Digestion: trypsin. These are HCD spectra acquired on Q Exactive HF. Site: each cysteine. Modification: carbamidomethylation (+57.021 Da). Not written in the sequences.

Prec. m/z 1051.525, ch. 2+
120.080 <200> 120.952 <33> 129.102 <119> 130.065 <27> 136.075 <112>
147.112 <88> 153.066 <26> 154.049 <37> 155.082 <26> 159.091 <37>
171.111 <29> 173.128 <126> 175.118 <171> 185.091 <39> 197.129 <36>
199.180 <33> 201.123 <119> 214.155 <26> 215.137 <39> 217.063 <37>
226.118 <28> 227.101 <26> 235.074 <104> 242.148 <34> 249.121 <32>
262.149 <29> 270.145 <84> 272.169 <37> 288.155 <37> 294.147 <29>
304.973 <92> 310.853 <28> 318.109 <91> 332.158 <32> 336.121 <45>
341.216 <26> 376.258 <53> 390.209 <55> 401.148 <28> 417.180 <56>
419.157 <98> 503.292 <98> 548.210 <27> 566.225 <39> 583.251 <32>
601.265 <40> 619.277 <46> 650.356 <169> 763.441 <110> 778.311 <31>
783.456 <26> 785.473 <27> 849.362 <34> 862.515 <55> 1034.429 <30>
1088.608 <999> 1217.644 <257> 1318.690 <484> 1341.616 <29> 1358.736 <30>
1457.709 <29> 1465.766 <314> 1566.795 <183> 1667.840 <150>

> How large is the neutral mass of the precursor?
M = (m/z − 1.00728) × 2 = 2101.035 Da.

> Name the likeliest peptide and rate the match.
SISM[Oxidation]TTFTEPEVLFLQSR 99%

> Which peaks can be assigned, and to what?
m/z 175.118: y1
m/z 262.149: y2
m/z 390.209: y3
m/z 503.292: y4
m/z 650.356: y5
m/z 763.441: y6
m/z 862.515: y7
m/z 1088.608: y9
m/z 1217.644: y10
m/z 1318.690: y11
m/z 1465.766: y12
m/z 1566.795: y13
m/z 1667.840: y14
m/z 201.123: b2
m/z 288.155: b3
m/z 270.145: b3-H2O
m/z 417.180: b4-H2O
m/z 619.277: b6-H2O
m/z 173.128: a2
m/z 214.155: int(LQ-CO)
m/z 217.063: int(SM[Oxidation]-H2O)
m/z 227.101: int(EP)
m/z 235.074: int(SM[Oxidation])
m/z 242.148: int(LQ)
m/z 249.121: int(TF)
m/z 318.109: int(SM[Oxidation]T-H2O)
m/z 336.121: int(SM[Oxidation]T)
m/z 120.080: Imm-F